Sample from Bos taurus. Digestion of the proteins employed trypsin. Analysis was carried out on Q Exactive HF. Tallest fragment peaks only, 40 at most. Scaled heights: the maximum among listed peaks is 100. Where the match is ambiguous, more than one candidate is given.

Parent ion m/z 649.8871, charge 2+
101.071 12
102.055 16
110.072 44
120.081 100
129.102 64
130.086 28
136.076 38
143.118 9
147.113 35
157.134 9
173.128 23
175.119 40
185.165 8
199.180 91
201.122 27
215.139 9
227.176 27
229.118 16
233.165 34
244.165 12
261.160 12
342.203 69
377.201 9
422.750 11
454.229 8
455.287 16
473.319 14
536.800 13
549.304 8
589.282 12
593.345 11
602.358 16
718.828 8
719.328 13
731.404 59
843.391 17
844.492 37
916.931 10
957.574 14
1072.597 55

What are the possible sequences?
1) LIDLLEEGLKR (0.99)

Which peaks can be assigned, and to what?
{"175.119": "y1", "473.319": "y4", "602.358": "y5", "731.404": "y6", "844.492": "y7", "422.750": "y7++", "957.574": "y8", "1072.597": "y9", "536.800": "y9++", "593.345": "y10++", "227.176": "b2", "342.203": "b3", "455.287": "b4", "199.180": "a2", "201.122": "internal ID-CO", "229.118": "internal ID", "102.055": "Imm-E"}

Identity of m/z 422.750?
mz=422.750; ion=y7++; description=the last 7 residues (LEEGLKR), charge 2+

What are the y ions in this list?
y1, y4, y5, y6, y7, y8, y9 and y10.